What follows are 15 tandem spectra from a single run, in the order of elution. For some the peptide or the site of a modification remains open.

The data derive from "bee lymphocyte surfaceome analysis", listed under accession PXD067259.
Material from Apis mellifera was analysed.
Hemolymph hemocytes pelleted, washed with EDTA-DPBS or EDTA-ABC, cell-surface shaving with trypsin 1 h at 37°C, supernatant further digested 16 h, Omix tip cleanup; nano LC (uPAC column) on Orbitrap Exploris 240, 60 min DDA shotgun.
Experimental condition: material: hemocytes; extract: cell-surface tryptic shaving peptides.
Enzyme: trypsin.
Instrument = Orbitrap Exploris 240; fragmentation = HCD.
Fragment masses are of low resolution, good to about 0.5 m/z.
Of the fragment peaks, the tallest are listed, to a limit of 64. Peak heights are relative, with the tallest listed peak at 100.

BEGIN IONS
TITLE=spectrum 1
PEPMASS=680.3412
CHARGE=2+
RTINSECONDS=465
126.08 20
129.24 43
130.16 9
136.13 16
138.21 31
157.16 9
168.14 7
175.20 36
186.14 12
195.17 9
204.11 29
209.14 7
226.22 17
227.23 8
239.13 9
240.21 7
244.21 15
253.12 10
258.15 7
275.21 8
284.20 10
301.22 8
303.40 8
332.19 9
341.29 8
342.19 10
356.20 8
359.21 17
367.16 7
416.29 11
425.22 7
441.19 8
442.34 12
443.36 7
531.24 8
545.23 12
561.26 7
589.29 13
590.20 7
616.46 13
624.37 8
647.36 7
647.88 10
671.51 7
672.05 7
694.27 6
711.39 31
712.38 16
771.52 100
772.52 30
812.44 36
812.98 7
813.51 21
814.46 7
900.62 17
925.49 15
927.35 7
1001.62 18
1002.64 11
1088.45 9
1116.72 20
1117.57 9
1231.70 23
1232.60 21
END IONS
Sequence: KDDTEPEEIKR - 0.99
Elemental formula: C56H94N16O23
Precursor error: +0.1 ppm
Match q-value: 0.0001
Order not fixed by the main ion series: P6-E8
Peak labels: 175.20 (y1), 303.40 (y2), 416.29 (y3), 771.52 (y6), 900.62 (y7), 1001.62 (y8), 1116.72 (y9), 1231.70 (y10), 616.46 (y10^2), 244.21 (b2), 359.21 (b3), 589.29 (b5), 157.16 (y1-H2O), 226.22 (b2-H2O), 341.29 (b3-H2O), 342.19 (b3-NH3), 442.34 (b4-H2O), 927.35 (b8-NH3), 561.26 (a5), 671.51 (parent-H2O^2), 772.52 (y6 M+1), 1002.64 (y8 M+1), 1117.57 (y9 M+1), 1232.60 (y10 M+1)

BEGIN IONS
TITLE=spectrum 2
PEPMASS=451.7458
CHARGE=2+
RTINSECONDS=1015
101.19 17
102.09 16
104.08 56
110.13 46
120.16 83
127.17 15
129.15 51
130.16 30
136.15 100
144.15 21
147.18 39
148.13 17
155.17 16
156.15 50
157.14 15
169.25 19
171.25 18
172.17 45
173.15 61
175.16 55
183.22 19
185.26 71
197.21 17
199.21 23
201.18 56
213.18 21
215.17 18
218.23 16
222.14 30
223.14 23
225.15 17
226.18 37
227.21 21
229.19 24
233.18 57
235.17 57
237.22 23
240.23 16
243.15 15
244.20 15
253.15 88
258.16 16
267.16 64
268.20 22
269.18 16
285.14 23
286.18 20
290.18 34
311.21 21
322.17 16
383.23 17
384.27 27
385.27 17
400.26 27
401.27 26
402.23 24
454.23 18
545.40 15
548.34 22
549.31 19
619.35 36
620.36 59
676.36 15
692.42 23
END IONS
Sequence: NGLAFPQR - 0.80; alternatively none of these - 0.20
Peak labels: 175.16 (y1), 400.26 (y3), 172.17 (b2), 285.14 (b3), 383.23 (y3-NH3), 155.17 (b2-NH3), 267.16 (b3-H2O), 144.15 (a2), 120.16 (F immonium)

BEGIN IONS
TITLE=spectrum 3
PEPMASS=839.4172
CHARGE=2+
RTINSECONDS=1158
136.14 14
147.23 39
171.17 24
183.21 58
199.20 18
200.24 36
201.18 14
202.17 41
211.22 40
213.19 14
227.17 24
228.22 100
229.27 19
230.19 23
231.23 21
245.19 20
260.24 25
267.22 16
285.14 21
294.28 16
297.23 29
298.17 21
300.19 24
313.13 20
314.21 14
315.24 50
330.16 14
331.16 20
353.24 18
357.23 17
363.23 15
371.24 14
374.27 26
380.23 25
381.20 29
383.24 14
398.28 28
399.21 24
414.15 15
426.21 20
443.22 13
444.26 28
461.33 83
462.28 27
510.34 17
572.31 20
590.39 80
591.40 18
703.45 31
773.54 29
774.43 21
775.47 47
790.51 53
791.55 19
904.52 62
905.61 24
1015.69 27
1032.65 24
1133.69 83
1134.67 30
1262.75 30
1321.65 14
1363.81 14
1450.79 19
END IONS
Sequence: LNSTETQNSIESNLK - 0.99
Elemental formula: C68H116N20O29
Precursor error: -1.1 ppm
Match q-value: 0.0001
Order not fixed by the main ion series: L1-N2
Peak labels: 147.23 (y1), 260.24 (y2), 374.27 (y3), 461.33 (y4), 590.39 (y5), 703.45 (y6), 790.51 (y7), 904.52 (y8), 1032.65 (y9), 1133.69 (y10), 1262.75 (y11), 1363.81 (y12), 1450.79 (y13), 228.22 (b2), 315.24 (b3), 357.23 (y3-NH3), 572.31 (y5-H2O), 211.22 (b2-NH3), 297.23 (b3-H2O), 398.28 (b4-H2O), 200.24 (a2), 462.28 (y4 M+1), 591.40 (y5 M+1), 791.55 (y7 M+1), 905.61 (y8 M+1), 1134.67 (y10 M+1)

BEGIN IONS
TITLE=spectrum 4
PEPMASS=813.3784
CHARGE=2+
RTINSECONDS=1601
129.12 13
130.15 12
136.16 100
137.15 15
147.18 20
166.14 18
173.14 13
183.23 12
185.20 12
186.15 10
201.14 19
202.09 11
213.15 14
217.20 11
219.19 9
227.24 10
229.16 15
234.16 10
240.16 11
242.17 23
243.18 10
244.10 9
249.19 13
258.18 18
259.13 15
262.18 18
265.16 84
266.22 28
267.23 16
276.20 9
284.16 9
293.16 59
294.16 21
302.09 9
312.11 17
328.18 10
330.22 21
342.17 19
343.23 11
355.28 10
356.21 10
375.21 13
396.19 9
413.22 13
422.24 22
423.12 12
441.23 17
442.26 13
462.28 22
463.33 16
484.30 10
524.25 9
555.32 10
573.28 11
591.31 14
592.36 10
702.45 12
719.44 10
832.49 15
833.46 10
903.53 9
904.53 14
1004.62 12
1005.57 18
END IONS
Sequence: YEEAETALQESLDK - 0.99
Elemental formula: C69H108N16O29
Precursor error: -2.8 ppm
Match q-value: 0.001
Order not fixed by the main ion series: Y1-E2, A4-E5
Peak labels: 147.18 (y1), 262.18 (y2), 375.21 (y3), 462.28 (y4), 591.31 (y5), 719.44 (y6), 832.49 (y7), 903.53 (y8), 1004.62 (y9), 293.16 (b2), 422.24 (b3), 129.12 (y1-H2O), 573.28 (y5-H2O), 265.16 (a2), 833.46 (y7 M+1)

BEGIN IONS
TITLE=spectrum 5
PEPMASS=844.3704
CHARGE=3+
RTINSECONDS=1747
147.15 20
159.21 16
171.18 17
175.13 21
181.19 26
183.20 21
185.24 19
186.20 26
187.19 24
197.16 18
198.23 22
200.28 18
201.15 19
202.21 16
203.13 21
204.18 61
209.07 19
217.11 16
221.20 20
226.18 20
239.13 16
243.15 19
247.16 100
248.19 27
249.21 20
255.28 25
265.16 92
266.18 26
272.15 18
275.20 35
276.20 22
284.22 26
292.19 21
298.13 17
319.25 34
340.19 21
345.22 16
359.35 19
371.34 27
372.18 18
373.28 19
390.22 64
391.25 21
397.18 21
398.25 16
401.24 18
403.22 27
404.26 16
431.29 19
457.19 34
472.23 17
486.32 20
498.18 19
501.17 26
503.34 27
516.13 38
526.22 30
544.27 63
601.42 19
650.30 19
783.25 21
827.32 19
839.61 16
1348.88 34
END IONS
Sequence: EYQNGDNLQHTDYSTDFLADGK - 0.90
Elemental formula: C108H155N29O42
Precursor error: +0.4 ppm
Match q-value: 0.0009
Order not fixed by the main ion series: E1-D16
Peak labels: 147.15 (y1), 204.18 (y2), 319.25 (y3), 390.22 (y4), 503.34 (y5), 650.30 (y6), 186.20 (y2-H2O), 373.28 (y4-NH3), 486.32 (y5-NH3), 275.20 (b2-H2O), 403.22 (b3-H2O), 265.16 (a2), 391.25 (y4 M+1)

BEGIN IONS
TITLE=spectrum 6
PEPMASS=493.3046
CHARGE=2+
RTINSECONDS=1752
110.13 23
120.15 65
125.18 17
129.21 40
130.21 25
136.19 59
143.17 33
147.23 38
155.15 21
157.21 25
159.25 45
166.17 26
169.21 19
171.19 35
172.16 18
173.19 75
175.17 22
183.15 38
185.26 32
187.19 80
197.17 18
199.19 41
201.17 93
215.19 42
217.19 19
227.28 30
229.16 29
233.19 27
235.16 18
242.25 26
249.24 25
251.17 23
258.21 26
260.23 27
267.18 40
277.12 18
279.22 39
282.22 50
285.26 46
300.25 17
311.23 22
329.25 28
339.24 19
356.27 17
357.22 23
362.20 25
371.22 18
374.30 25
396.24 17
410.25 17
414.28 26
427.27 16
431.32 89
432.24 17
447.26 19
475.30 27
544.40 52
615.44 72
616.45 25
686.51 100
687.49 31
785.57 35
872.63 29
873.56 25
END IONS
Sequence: LSVAAIGNLK - 0.99
Elemental formula: C44H80N12O13
Precursor error: -2.2 ppm
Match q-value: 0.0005
Order not fixed by the main ion series: none
Peak labels: 147.23 (y1), 260.23 (y2), 374.30 (y3), 431.32 (y4), 544.40 (y5), 615.44 (y6), 686.51 (y7), 785.57 (y8), 872.63 (y9), 201.17 (b2), 300.25 (b3), 371.22 (b4), 129.21 (y1-H2O), 242.25 (y2-H2O), 356.27 (y3-H2O), 357.22 (y3-NH3), 183.15 (b2-H2O), 282.22 (b3-H2O), 173.19 (a2), 414.28 (y4-NH3 or a5), 432.24 (y4 M+1), 616.45 (y6 M+1), 687.49 (y7 M+1)

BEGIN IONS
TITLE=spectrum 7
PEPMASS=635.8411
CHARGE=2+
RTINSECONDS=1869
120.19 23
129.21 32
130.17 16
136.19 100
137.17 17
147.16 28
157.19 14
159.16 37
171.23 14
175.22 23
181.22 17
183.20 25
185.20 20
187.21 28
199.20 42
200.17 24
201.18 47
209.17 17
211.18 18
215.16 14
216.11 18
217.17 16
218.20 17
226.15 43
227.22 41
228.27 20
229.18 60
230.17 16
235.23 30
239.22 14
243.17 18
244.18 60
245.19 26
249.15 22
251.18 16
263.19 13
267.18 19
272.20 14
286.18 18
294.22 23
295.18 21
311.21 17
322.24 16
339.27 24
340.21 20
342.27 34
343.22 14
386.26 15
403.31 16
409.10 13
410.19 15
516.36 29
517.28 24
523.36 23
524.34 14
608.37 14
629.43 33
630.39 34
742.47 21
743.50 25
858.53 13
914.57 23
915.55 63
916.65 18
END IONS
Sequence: ENIGDIIINNR - 0.99
Elemental formula: C53H91N17O19
Precursor error: -0.1 ppm
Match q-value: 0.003
Order not fixed by the main ion series: E1-N2, G4-D5
Peak labels: 175.22 (y1), 403.31 (y3), 516.36 (y4), 629.43 (y5), 742.47 (y6), 914.57 (y8), 244.18 (b2), 157.19 (y1-H2O), 272.20 (y2-NH3), 226.15 (b2-H2O), 339.27 (b3-H2O), 216.11 (a2), 386.26 (a4 or y3-NH3)

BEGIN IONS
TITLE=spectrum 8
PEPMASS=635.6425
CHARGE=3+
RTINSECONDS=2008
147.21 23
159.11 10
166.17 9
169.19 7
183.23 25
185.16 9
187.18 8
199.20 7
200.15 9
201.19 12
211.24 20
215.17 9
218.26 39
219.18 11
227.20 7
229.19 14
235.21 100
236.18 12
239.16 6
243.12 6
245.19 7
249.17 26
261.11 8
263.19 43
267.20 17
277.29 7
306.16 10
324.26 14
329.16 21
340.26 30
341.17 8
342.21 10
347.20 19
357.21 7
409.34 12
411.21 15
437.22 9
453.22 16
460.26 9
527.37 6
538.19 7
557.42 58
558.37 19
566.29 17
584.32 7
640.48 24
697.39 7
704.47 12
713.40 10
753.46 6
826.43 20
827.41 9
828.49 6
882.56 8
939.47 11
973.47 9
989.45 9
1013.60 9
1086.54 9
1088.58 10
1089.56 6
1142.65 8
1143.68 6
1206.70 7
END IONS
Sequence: VYIGEHEMEIM[Oxidation]PLEAK - 0.98
Elemental formula: C84H133N19O27S2
Precursor error: -0.2 ppm
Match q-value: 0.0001
Order not fixed by the main ion series: V1-Y2, I3-H6, M8-E9
Peak labels: 147.21 (y1), 218.26 (y2), 347.20 (y3), 460.26 (y4), 557.42 (y5), 704.47 (y6), 409.34 (y7^2), 1206.70 (y10), 263.19 (b2), 828.49 (b7), 1088.58 (b9), 200.15 (y2-H2O), 201.19 (y2-NH3), 329.16 (y3-H2O), 245.19 (b2-H2O), 235.21 (a2), 558.37 (y5 M+1), 1089.56 (b9 M+1)

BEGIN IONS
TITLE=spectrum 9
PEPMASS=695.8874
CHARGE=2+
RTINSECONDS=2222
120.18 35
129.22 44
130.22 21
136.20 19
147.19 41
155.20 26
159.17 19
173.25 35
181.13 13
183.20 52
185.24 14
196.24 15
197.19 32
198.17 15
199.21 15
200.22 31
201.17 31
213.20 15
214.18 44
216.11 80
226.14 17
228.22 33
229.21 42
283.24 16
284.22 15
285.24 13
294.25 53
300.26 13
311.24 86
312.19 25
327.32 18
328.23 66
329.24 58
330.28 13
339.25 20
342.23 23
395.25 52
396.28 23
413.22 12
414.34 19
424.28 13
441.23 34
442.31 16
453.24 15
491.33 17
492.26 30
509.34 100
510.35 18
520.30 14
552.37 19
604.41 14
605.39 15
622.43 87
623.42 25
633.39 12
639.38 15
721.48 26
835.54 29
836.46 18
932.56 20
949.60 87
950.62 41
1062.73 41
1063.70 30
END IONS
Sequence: LSQINNVINTFK - 0.99
Elemental formula: C62H103N17O19
Precursor error: -1.0 ppm
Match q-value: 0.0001
Order not fixed by the main ion series: S2-Q3
Peak labels: 147.19 (y1), 294.25 (y2), 395.25 (y3), 509.34 (y4), 622.43 (y5), 721.48 (y6), 835.54 (y7), 949.60 (y8), 1062.73 (y9), 639.38 (y11^2), 442.31 (b4), 129.22 (y1-H2O), 491.33 (y4-H2O), 604.41 (y5-H2O), 605.39 (y5-NH3), 932.56 (y8-NH3), 183.20 (b2-H2O), 311.24 (b3-H2O), 424.28 (b4-H2O), 173.25 (a2), 414.34 (a4), 120.18 (F immonium), 510.35 (y4 M+1), 623.42 (y5 M+1), 836.46 (y7 M+1), 950.62 (y8 M+1), 1063.70 (y9 M+1)

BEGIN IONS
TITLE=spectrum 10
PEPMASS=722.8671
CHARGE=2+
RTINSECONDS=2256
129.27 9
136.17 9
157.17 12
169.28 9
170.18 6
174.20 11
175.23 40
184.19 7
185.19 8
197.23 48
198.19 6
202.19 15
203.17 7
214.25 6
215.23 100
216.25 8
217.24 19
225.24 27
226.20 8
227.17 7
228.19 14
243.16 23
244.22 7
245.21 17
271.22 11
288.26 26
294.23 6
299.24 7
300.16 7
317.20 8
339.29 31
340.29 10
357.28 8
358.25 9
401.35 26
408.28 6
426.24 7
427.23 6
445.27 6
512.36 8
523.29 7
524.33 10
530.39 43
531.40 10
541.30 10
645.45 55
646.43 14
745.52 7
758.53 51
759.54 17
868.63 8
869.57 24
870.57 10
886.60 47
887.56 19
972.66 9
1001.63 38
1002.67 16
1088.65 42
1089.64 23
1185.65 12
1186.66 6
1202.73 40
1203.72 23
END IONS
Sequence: ELNSDQLDEILR - 0.99
Elemental formula: C60H101N17O24
Precursor error: -0.6 ppm
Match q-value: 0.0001
Order not fixed by the main ion series: E1-L2
Peak labels: 175.23 (y1), 288.26 (y2), 401.35 (y3), 530.39 (y4), 645.45 (y5), 758.53 (y6), 886.60 (y7), 1001.63 (y8), 1088.65 (y9), 1202.73 (y10), 243.16 (b2), 357.28 (b3), 157.17 (y1-H2O), 271.22 (y2-NH3), 512.36 (y4-H2O), 868.63 (y7-H2O), 869.57 (y7-NH3), 1185.65 (y10-NH3), 225.24 (b2-H2O), 339.29 (b3-H2O), 426.24 (b4-H2O), 541.30 (b5-H2O), 215.23 (a2), 531.40 (y4 M+1), 646.43 (y5 M+1), 759.54 (y6 M+1), 870.57 (y7-NH3 M+1), 887.56 (y7 M+1), 1002.67 (y8 M+1), 1089.64 (y9 M+1), 1186.66 (y10-NH3 M+1), 1203.72 (y10 M+1)

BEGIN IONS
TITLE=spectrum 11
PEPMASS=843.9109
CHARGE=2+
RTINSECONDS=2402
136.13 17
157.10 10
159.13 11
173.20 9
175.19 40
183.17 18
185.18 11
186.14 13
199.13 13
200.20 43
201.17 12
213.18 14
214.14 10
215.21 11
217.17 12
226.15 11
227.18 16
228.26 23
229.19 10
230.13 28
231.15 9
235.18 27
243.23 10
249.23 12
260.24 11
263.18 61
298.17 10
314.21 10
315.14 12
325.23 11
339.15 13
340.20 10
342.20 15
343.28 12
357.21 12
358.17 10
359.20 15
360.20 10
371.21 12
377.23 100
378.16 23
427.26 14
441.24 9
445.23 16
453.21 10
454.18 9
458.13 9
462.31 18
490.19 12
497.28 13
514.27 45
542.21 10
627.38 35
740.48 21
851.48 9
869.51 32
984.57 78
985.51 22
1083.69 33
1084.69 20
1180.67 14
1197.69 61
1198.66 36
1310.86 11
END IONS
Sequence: FDNINVDEILHSDR - 0.98
Elemental formula: C72H111N21O26
Precursor error: +3.8 ppm
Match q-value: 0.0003
Order not fixed by the main ion series: F1-D2, N3-I4, H11-D13
Peak labels: 175.19 (y1), 514.27 (y4), 627.38 (y5), 740.48 (y6), 869.51 (y7), 984.57 (y8), 1083.69 (y9), 1197.69 (y10), 263.18 (b2), 490.19 (b4), 157.10 (y1-H2O), 497.28 (y4-NH3), 851.48 (y7-H2O), 1180.67 (y10-NH3), 235.18 (a2), 462.31 (a4), 359.20 (b3-H2O or y3-H2O), 377.23 (y3 or b3), 985.51 (y8 M+1), 1084.69 (y9 M+1), 1198.66 (y10 M+1)

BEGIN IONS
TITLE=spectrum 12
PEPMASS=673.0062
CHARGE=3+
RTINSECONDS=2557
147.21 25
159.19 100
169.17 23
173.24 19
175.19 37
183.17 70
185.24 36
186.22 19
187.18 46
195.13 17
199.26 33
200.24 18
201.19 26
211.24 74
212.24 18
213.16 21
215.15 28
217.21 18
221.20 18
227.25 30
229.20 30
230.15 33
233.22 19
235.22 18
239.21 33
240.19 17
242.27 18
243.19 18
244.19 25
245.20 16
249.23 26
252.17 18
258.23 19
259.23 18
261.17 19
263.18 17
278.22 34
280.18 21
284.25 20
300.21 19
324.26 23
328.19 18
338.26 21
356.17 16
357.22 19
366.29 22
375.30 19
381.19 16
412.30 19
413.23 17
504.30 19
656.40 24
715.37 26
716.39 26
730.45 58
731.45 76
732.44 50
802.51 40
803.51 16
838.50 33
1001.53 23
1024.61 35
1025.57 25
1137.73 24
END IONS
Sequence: THVTEFWTTLAPEEVTR - 0.98
Elemental formula: C91H137N23O29
Precursor error: +0.8 ppm
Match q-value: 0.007
Order not fixed by the main ion series: T1-H2, T4-F6, W7-A11, P12-E13, V15-T16
Peak labels: 175.19 (y1), 375.30 (y3), 504.30 (y4), 730.45 (y6), 239.21 (b2), 338.26 (b3), 715.37 (b6), 258.23 (y2-H2O), 221.20 (b2-H2O), 211.24 (a2), 159.19 (W immonium)

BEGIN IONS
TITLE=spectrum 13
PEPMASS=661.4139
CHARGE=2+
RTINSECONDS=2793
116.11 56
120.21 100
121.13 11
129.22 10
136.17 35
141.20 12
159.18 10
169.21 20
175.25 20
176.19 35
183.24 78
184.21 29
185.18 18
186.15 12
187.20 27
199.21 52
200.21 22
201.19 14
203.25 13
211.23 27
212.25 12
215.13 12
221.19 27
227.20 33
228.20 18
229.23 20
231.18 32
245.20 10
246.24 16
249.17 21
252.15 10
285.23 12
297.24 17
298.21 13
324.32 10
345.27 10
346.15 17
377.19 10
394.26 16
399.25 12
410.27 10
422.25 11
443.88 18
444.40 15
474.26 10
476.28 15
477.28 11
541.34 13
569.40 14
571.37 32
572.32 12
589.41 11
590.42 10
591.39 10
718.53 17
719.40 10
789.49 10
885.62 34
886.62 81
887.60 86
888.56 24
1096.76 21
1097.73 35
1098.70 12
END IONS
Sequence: LLPIPAQLSTLR - 0.90
Elemental formula: C61H108N16O16
Precursor error: +0.2 ppm
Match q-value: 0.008
Order not fixed by the main ion series: P5-Q7, S9-L11
Peak labels: 175.25 (y1), 476.28 (y4), 589.41 (y5), 885.62 (y8), 227.20 (b2), 324.32 (b3), 199.21 (a2)

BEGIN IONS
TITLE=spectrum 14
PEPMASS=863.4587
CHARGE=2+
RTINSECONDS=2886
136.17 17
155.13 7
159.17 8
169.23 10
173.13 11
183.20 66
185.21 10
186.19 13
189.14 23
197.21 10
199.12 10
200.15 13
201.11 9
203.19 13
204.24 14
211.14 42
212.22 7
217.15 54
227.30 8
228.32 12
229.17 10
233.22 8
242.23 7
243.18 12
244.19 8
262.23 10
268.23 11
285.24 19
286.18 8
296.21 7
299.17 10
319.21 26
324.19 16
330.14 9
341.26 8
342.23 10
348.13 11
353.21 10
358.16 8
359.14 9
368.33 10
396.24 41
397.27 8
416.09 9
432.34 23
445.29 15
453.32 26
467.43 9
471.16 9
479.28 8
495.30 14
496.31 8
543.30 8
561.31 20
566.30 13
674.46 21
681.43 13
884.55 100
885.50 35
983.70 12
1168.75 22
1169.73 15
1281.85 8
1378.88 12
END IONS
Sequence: SEMPLGQVPILEIDGK - 0.99
Elemental formula: C76H128N18O25S
Precursor error: +0.6 ppm
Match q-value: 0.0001
Order not fixed by the main ion series: S1-E2, G6-Q7, P9-I10, G15-K16
Peak labels: 204.24 (y2), 319.21 (y3), 432.34 (y4), 561.31 (y5), 674.46 (y6), 884.55 (y8), 983.70 (y9), 1168.75 (y11), 1281.85 (y12), 1378.88 (y13), 217.15 (b2), 348.13 (b3), 445.29 (b4), 186.19 (y2-H2O), 543.30 (y5-H2O), 199.12 (b2-H2O), 200.15 (b2-NH3), 330.14 (b3-H2O), 189.14 (a2), 885.50 (y8 M+1), 1169.73 (y11 M+1)

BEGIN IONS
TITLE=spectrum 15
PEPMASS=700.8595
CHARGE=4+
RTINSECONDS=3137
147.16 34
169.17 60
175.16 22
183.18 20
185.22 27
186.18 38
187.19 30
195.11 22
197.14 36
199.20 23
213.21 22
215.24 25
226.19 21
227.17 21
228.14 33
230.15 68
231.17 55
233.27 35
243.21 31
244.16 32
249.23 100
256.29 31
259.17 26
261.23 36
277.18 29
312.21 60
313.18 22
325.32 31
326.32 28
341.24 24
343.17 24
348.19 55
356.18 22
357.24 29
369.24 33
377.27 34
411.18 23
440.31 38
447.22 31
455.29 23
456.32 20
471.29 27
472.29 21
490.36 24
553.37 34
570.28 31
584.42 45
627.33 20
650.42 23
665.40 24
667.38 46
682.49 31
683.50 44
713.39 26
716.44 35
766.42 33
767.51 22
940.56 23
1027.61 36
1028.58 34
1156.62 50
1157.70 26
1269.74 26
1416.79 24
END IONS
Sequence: EFPVDGALNVLTQFLESNLEHVSNK - 0.99
Elemental formula: C125H194N32O41
Precursor error: +0.3 ppm
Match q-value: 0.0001
Order not fixed by the main ion series: E1-F2, P3-A7, L8-Q13, N18-L19
Peak labels: 147.16 (y1), 261.23 (y2), 348.19 (y3), 447.22 (y4), 584.42 (y5), 713.39 (y6), 940.56 (y8), 1027.61 (y9), 1156.62 (y10), 1269.74 (y11), 1416.79 (y12), 277.18 (b2), 716.44 (b7), 766.42 (b14^2), 243.21 (y2-H2O), 259.17 (b2-H2O), 356.18 (b3-H2O), 455.29 (b4-H2O), 570.28 (b5-H2O), 627.33 (b6-H2O), 249.23 (a2), 357.24 (y6^2 or b3-NH3), 1157.70 (y10 M+1)